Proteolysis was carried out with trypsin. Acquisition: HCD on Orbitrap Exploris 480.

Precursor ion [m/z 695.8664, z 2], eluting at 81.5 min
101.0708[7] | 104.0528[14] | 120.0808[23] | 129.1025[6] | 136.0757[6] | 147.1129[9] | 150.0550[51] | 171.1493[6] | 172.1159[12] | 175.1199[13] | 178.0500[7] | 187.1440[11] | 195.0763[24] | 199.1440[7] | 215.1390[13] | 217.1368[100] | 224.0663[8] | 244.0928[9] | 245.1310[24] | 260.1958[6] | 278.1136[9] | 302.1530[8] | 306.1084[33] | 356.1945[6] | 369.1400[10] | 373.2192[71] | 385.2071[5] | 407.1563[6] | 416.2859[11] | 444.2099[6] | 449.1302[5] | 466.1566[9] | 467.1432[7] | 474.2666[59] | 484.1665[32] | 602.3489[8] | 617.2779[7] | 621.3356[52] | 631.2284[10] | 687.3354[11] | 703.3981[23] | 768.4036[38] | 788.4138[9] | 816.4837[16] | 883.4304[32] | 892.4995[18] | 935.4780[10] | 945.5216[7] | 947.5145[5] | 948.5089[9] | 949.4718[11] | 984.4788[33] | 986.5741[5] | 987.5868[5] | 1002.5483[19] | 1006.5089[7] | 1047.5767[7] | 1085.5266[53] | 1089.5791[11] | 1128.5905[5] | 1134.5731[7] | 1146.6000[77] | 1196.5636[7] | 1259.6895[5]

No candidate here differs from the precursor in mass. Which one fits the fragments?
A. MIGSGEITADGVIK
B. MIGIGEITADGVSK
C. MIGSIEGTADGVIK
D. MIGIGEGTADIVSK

Candidate A, MIGSGEITADGVIK. The b and y ions that match come to 13 for A, 6 for B, 11 for C and 6 for D.

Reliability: 99%
Annotation: 104.0528 Imm-M, 129.1025 y1-H2O, 147.1129 y1, 217.1368 a2, 244.0928 internal ADG, 245.1310 b2, 260.1958 y2, 302.1530 b3, 385.2071 internal DGVI, 416.2859 y4, 602.3489 y6, 621.3356 y13-H2O++, 703.3981 y7, 816.4837 y8, 945.5216 y9, 1002.5483 y10, 1089.5791 y11, 1128.5905 y12-H2O, 1146.6000 y12, 1259.6895 y13